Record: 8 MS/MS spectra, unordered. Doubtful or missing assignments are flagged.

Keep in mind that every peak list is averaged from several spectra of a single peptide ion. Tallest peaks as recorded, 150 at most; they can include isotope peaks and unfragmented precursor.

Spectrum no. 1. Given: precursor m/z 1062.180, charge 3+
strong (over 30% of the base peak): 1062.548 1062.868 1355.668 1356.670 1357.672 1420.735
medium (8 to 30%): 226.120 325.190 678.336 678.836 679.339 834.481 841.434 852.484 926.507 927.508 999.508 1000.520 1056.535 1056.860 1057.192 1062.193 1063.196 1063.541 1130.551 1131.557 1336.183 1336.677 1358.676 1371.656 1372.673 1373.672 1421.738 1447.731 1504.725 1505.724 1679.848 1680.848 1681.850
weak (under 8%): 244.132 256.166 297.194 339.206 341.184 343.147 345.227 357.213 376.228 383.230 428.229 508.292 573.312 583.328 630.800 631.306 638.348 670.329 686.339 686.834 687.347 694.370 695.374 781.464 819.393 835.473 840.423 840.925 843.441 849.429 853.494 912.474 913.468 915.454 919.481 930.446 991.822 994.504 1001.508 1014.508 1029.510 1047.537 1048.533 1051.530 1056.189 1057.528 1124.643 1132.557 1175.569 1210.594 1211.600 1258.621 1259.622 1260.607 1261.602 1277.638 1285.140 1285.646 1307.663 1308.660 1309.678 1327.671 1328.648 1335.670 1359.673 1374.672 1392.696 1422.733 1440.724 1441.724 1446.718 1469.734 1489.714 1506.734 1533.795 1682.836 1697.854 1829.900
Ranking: {"IAATM[+15.9949]ENAQKGEIMPN[+0.9840]IPQMSAFWYAVR": "99%"}
Chemical formula: C141H218N36O42S3; Source protein: Maltose/maltodextrin-binding periplasmic protein (malE, P0AEX9); Protein positions: 343-370; Species: Escherichia coli
Peaks accounted for:
* 345.227 = y3
* 508.292 = y4
* 694.370 = y5
* 841.434 = y6
* 912.474 = y7
* 999.508 = y8
* 1130.551 = y9
* 1258.621 = y10
* 1355.668 = y11
* 678.336 = y11++
* 1680.848 = y14
* 840.925 = y14++
* 256.166 = b3
* 357.213 = b4
* 1131.557 = b11
* 1260.607 = b12
* 630.800 = b12++
* 687.347 = b13++
* 1504.725 = b14
* 1829.900 = b17
* 915.454 = b17++
* 1505.724 = b27++
* 1175.569 = y20-NH3++
* 1210.594 = y21-H2O++
* 339.206 = b4-H2O
* 1309.678 = b13-CH4SO
* 1356.670 = b13-NH3
* 678.836 = b13-NH3++
* 1440.724 = b14-CH4SO
* 1056.189 = precursor-H2O+++
* 1062.193 = precursor+++
* 226.120 = internal-PQ
* 244.132 = internal-AAT
* 631.306 = b12++ isotope
* 679.339 = b13-NH3++ isotope
* 695.374 = y5 isotope
* 913.468 = y7 isotope
* 1000.520 = y8 isotope
* 1001.508 = y8 2nd isotope
* 1056.535 = precursor-H2O+++ isotope
* 1056.860 = precursor-H2O+++ 2nd isotope
* 1057.192 = precursor-H2O+++ 3rd isotope
* 1132.557 = b11 isotope
* 1259.622 = y10 isotope
* 1261.602 = b12 isotope
* 1357.672 = b13-NH3 isotope
* 1358.676 = b13-NH3 2nd isotope
* 1359.673 = b13-NH3 3rd isotope
* 1441.724 = b14-CH4SO isotope
* 1681.850 = y14 isotope
* 1682.836 = y14 2nd isotope

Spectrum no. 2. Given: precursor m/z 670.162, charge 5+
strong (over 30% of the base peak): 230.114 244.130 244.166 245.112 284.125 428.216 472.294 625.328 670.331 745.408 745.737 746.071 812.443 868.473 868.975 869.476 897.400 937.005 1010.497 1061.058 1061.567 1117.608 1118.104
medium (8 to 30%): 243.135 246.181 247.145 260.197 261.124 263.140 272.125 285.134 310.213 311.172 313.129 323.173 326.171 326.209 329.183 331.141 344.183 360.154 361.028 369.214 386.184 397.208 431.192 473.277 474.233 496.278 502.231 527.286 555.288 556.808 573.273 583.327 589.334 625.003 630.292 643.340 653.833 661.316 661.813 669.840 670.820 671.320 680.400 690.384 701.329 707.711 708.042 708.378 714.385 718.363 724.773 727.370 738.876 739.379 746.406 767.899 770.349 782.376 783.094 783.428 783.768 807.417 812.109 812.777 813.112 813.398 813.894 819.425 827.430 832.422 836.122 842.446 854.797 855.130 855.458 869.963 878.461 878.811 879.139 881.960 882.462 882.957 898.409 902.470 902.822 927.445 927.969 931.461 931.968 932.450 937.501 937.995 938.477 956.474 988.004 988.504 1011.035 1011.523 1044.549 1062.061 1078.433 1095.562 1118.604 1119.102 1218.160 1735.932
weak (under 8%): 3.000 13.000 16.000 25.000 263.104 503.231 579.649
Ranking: {"IVPDFAAAGASIITFHPEASEHVDRTLQLIK": "90%"}
Chemical formula: C152H240N40O45; Source protein: Ribulose-phosphate 3-epimerase (rpe, P0AG07); Protein positions: 77-107; Species: Escherichia coli
Peaks accounted for:
* 260.197 = y2
* 1735.932 = y15
* 868.473 = y15++
* 937.005 = y16++
* 625.003 = y16+++
* 1061.058 = y18++
* 707.711 = y18+++
* 1117.608 = y19++
* 745.408 = y19+++
* 783.094 = y20+++
* 812.109 = y21+++
* 854.797 = y23+++
* 878.461 = y24+++
* 310.213 = b3
* 643.340 = b6
* 714.385 = b7
* 842.446 = b9
* 625.328 = b6-H2O
* 329.183 = internal-GASI
* 360.154 = internal-PDF
* 386.184 = internal-TFH
* 431.192 = internal-PDFA
* 502.231 = internal-PDFAA
* 573.273 = internal-PDFAAA
* 503.231 = internal-PDFAA isotope
* 708.042 = y18+++ isotope
* 708.378 = y18+++ 2nd isotope
* 745.737 = y19+++ isotope
* 746.071 = y19+++ 2nd isotope
* 746.406 = y19+++ 3rd isotope
* 783.428 = y20+++ isotope
* 783.768 = y20+++ 2nd isotope
* 812.443 = y21+++ isotope
* 812.777 = y21+++ 2nd isotope
* 813.112 = y21+++ 3rd isotope
* 855.130 = y23+++ isotope
* 855.458 = y23+++ 2nd isotope
* 868.975 = y15++ isotope
* 869.476 = y15++ 2nd isotope
* 937.501 = y16++ isotope
* 937.995 = y16++ 2nd isotope
* 1061.567 = y18++ isotope
* 1062.061 = y18++ 2nd isotope
* 1118.104 = y19++ isotope
* 1118.604 = y19++ 2nd isotope
* 1119.102 = y19++ 3rd isotope

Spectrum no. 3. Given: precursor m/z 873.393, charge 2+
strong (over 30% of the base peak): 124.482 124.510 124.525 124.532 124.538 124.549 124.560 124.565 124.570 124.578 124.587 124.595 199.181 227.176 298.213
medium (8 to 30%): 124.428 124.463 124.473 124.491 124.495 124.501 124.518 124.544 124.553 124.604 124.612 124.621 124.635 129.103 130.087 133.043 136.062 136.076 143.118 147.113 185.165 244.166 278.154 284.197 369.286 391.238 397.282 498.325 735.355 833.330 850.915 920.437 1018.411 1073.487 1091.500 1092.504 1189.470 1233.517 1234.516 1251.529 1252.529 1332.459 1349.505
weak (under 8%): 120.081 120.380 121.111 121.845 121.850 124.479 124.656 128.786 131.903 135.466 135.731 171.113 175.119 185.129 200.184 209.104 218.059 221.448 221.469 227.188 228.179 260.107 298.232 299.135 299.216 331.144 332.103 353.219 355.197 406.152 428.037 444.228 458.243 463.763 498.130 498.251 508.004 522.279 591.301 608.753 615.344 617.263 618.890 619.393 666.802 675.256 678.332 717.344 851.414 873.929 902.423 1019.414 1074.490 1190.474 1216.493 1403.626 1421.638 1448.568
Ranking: {"ILAVC[+57.0215]GNGQGSS[+79.9663]MIMK": "65%", "ILAVC[+57.0215]GNGQGS[+79.9663]SMIMK": "35%"}
These differ only in where the modification sits.
Source protein: Ascorbate-specific PTS system EIIB component (ulaB, P69822); Protein positions: 5-20; Species: Escherichia coli
Peaks accounted for, assuming the first:
* 147.113 = y1
* 278.154 = y2
* 391.238 = y3
* 522.279 = y4
* 833.330 = y7
* 1018.411 = y9
* 1189.470 = y11
* 1349.505 = y12
* 675.256 = y12++
* 1448.568 = y13
* 227.176 = b2
* 298.213 = b3
* 397.282 = b4
* 129.103 = y1-H2O
* 130.087 = y1-NH3
* 591.301 = y5-H3PO4
* 678.332 = y6-H3PO4
* 735.355 = y7-H3PO4
* 920.437 = y9-H3PO4
* 1091.500 = y11-H3PO4
* 1251.529 = y12-H3PO4
* 1421.638 = y14-H3PO4
* 199.181 = a2
* 369.286 = a4
* 284.197 = internal-LAV
* 331.144 = internal-AVC[+57.0215]
* 332.103 = internal-C[+57.0215]GN
* 444.228 = internal-LAVC[+57.0215]
* 133.043 = imm(C(cam))
* 200.184 = a2 isotope
* 228.179 = b2 isotope
* 299.216 = b3 isotope
* 1019.414 = y9 isotope
* 1092.504 = y11-H3PO4 isotope
* 1190.474 = y11 isotope
* 1252.529 = y12-H3PO4 isotope

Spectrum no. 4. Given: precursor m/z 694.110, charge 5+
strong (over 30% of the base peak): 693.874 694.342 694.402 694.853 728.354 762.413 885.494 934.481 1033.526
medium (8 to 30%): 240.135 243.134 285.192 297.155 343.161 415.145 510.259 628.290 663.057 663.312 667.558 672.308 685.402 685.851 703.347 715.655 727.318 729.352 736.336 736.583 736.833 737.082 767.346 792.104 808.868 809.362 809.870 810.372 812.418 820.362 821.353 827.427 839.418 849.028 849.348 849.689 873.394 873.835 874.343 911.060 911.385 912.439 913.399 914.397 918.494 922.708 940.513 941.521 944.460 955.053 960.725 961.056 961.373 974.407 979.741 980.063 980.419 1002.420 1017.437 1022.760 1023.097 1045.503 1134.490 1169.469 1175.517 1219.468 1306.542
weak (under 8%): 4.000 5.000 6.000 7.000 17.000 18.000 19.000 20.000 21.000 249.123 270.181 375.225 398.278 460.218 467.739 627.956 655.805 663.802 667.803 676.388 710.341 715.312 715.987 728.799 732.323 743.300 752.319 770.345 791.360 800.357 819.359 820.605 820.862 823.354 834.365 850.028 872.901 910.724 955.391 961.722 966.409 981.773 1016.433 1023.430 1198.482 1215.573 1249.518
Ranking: {"IVGKPDSDKPSMDMDQHFN[+0.9840]GIN[+0.9840]HTFEYGDGI": "90%"}
Chemical formula: C150H220N38O53S2; Source protein: Serine acetyltransferase (cysE, P0A9D4); Protein positions: 243-273; Species: Escherichia coli
Peaks accounted for:
* 800.357 = y7
* 270.181 = b3
* 398.278 = b4
* 812.418 = b8
* 940.513 = b9
* 808.868 = b15++
* 872.901 = b16++
* 627.956 = b17+++
* 981.773 = b26+++
* 343.161 = y4-H2O
* 974.407 = y17-H2O++
* 628.290 = b17+++ isotope
* 809.362 = b15++ isotope
* 809.870 = b15++ 2nd isotope
* 810.372 = b15++ 3rd isotope
* 873.394 = b16++ isotope
* 941.521 = b9 isotope

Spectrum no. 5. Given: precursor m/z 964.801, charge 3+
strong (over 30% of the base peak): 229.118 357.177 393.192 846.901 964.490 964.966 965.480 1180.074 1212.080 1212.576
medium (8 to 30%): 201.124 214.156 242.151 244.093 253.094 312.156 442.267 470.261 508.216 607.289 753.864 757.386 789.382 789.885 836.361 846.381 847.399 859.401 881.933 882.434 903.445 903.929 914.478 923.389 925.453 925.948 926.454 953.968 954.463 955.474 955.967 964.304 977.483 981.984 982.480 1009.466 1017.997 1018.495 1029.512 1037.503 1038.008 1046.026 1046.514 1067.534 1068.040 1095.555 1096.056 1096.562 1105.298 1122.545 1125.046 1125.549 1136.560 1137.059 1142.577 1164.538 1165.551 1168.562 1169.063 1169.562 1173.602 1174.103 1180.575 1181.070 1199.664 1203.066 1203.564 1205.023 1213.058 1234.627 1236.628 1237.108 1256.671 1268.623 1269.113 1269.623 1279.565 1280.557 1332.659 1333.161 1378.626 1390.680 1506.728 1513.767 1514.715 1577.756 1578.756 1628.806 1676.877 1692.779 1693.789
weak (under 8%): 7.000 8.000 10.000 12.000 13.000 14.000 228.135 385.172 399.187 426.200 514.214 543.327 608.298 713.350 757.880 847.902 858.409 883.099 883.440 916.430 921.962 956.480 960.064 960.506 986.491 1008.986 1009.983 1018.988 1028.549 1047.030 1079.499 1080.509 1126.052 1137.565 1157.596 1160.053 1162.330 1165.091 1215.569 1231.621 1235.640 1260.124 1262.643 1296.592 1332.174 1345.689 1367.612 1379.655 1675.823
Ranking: {"IDQLSSDVQTLN[+0.9840]AKVDQLSNDVN[+0.9840]AM[+15.9949]R": "99%"}
Chemical formula: C118H198N34O48S; Source protein: Major outer membrane lipoprotein Lpp (lpp, P69776); Protein positions: 27-52; Species: Escherichia coli
Peaks accounted for:
* 393.192 = y3
* 508.216 = y4
* 607.289 = y5
* 836.361 = y7
* 923.389 = y8
* 1164.538 = y10
* 1279.565 = y11
* 1378.626 = y12
* 1506.728 = y13
* 753.864 = y13++
* 1577.756 = y14
* 789.382 = y14++
* 1692.779 = y15
* 846.901 = y15++
* 903.445 = y16++
* 953.968 = y17++
* 1017.997 = y18++
* 1067.534 = y19++
* 1125.046 = y20++
* 1168.562 = y21++
* 1212.080 = y22++
* 1268.623 = y23++
* 1332.659 = y24++
* 229.118 = b2
* 357.177 = b3
* 470.261 = b4
* 858.409 = b8
* 986.491 = b9
* 859.401 = y8-CH4SO
* 1215.569 = y11-CH4SO
* 1513.767 = y14-CH4SO
* 757.386 = y14-CH4SO++
* 1628.806 = y15-CH4SO
* 921.962 = y17-CH4SO++
* 1008.986 = y18-H2O++
* 1009.466 = y18-NH3++
* 1136.560 = y21-CH4SO++
* 1160.053 = y21-NH3++
* 1180.074 = y22-CH4SO++
* 1203.066 = y22-H2O++
* 1203.564 = y22-NH3++
* 1236.628 = y23-CH4SO++
* 1260.124 = y23-NH3++
* 201.124 = a2
* 442.267 = a4
* 214.156 = internal-QL-CO
* 228.135 = internal-VQ
* 242.151 = internal-QL
* 244.093 = internal-DQ
* 608.298 = y5 isotope
* 757.880 = y14-CH4SO++ isotope
* 789.885 = y14++ isotope
* 847.399 = y15++ isotope
* 847.902 = y15++ 2nd isotope
* 954.463 = y17++ isotope
* 1009.983 = y18-NH3++ isotope
* 1018.495 = y18++ isotope
* 1018.988 = y18++ 2nd isotope
* 1068.040 = y19++ isotope
* 1125.549 = y20++ isotope
* 1126.052 = y20++ 2nd isotope
* 1137.059 = y21-CH4SO++ isotope
* 1137.565 = y21-CH4SO++ 2nd isotope
* 1165.551 = y10 isotope
* 1169.063 = y21++ isotope
* 1169.562 = y21++ 2nd isotope
* 1180.575 = y22-CH4SO++ isotope
* 1181.070 = y22-CH4SO++ 2nd isotope
* 1212.576 = y22++ isotope
* 1213.058 = y22++ 2nd isotope
* 1269.113 = y23++ isotope
* 1269.623 = y23++ 2nd isotope
* 1280.557 = y11 isotope
* 1333.161 = y24++ isotope
* 1578.756 = y14 isotope
* 1693.789 = y15 isotope

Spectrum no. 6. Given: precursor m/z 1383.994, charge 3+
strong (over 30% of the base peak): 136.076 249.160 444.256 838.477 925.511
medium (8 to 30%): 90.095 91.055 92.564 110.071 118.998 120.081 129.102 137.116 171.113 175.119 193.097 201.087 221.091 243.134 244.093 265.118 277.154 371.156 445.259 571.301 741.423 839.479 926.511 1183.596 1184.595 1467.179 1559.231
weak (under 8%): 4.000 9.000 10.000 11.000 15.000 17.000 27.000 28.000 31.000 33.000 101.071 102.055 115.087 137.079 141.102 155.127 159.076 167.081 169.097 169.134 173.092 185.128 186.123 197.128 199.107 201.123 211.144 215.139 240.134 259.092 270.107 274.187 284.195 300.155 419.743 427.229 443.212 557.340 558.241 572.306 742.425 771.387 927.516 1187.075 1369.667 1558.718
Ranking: {"IYTN[+0.9840]AEELVGKPFRDLGEVSGDSCQASNQDSPPSIPTAR": "50%", "IYTNAEELVGKPFRDLGEVSGDSCQASN[+0.9840]QDSPPSIPTAR": "10%"}
These differ only in where the modification sits.
Peaks accounted for, assuming the first:
* 175.119 = y1
* 444.256 = y4
* 557.340 = y5
* 741.423 = y7
* 838.477 = y8
* 419.743 = y8++
* 925.511 = y9
* 1369.667 = y13
* 277.154 = b2
* 427.229 = y4-NH3
* 249.160 = a2
* 159.076 = internal-AS
* 171.113 = internal-LG
* 173.092 = internal-TA
* 186.123 = internal-GK
* 199.107 = internal-PT
* 201.087 = internal-AE
* 201.123 = internal-SI
* 211.144 = internal-IP
* 215.139 = internal-EL-CO
* 243.134 = internal-EL
* 244.093 = internal-QD
* 259.092 = internal-EE
* 265.118 = internal-YT
* 300.155 = internal-LGE
* 443.212 = internal-AEEL
* 101.071 = imm(Q)
* 102.055 = imm(E)
* 120.081 = imm(F)
* 136.076 = imm(Y)
* 137.079 = imm(Y) isotope
* 445.259 = y4 isotope
* 742.425 = y7 isotope
* 839.479 = y8 isotope
* 926.511 = y9 isotope
* 927.516 = y9 2nd isotope

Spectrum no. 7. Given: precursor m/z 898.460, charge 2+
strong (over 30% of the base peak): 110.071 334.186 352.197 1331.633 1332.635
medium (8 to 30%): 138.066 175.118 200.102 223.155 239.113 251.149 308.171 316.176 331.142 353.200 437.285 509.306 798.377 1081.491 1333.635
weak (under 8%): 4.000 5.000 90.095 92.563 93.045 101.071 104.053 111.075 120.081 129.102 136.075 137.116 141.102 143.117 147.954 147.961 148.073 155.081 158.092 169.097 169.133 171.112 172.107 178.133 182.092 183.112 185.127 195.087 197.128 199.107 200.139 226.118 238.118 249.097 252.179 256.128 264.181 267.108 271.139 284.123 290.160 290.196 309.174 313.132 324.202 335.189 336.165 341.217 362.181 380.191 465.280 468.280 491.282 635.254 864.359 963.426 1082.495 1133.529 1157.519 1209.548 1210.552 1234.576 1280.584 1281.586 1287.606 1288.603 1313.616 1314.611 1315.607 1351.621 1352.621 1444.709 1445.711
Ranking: {"ITHIPTGIVTQCQNDR": "99%"}
Chemical formula: C75H126N24O25S; Source protein: Peptide chain release factor RF2 (prfB, P07012); Protein positions: 263-278; Species: Escherichia coli
Peaks accounted for:
* 175.118 = y1
* 635.254 = y5
* 864.359 = y7
* 963.426 = y8
* 1133.529 = y10
* 1234.576 = y11
* 1331.633 = y12
* 1444.709 = y13
* 352.197 = b3
* 465.280 = b4
* 158.092 = y1-NH3
* 1313.616 = y12-H2O
* 1314.611 = y12-NH3
* 197.128 = b2-H2O
* 334.186 = b3-H2O
* 324.202 = a3
* 437.285 = a4
* 143.117 = internal-GI-CO
* 171.112 = internal-GI
* 199.107 = internal-PT
* 223.155 = internal-HI-CO
* 238.118 = internal-PTG-H2O
* 239.113 = internal-TH
* 251.149 = internal-HI
* 256.128 = internal-PTG
* 468.280 = internal-PTGIV
* 101.071 = imm(Q)
* 110.071 = imm(H)
* 111.075 = imm(H) isotope
* 335.189 = b3-H2O isotope
* 353.200 = b3 isotope
* 1315.607 = y12-NH3 isotope
* 1332.635 = y12 isotope
* 1333.635 = y12 2nd isotope
* 1445.711 = y13 isotope

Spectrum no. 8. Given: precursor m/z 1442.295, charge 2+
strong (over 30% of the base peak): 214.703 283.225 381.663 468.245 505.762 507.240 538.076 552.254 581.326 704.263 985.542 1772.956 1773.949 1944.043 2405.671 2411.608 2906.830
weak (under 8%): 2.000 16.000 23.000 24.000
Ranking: {"IADIISVIDGIAFQTN[+0.9840]ILALNAAVEAAR": "60%"}
Peaks accounted for:
* 985.542 = y10
* 1944.043 = y19

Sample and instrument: The sample was obtained from Escherichia coli. The technique used to fragment the peptides was HCD.